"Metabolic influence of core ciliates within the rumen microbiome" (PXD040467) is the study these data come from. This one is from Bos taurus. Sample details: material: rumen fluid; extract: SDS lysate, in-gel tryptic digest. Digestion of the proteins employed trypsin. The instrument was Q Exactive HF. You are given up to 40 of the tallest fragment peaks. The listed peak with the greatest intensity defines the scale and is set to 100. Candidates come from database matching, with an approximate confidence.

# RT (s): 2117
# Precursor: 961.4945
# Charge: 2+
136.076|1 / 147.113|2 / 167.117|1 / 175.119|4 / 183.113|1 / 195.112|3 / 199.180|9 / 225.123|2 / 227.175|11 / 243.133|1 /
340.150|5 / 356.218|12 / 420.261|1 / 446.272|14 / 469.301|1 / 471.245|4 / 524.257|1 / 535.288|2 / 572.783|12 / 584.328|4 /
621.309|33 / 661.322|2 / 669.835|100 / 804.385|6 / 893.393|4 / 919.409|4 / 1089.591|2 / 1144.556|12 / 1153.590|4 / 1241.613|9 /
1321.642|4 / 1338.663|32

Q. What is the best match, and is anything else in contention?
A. LLELDPPPKDNEDLGTR
Match confidence: almost certain, 99%

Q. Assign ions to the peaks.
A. 167.117 int(PP-CO) | 175.119 y1 | 195.112 int(PP) | 199.180 a2 | 225.123 int(LE-H2O) | 227.175 b2 | 243.133 int(LE) | 356.218 b3 | 420.261 int(PPPK) | 446.272 y4 | 469.301 b4 | 471.245 int(LELD) | 524.257 y9²⁺ | 535.288 int(PPPKD) | 572.783 y10²⁺ | 584.328 b5 | 621.309 y11²⁺ | 661.322 y12-NH3²⁺ | 669.835 y12²⁺ | 804.385 y7 | 919.409 y8 | 1144.556 y10 | 1241.613 y11 | 1321.642 y12-NH3 | 1338.663 y12

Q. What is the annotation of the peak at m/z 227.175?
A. The ion at m/z 227.175 is b2, corresponding to the first 2 residues (LL), charge 1+.

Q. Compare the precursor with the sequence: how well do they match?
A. The error is -2.5 ppm, given a calculated m/z of 961.4969.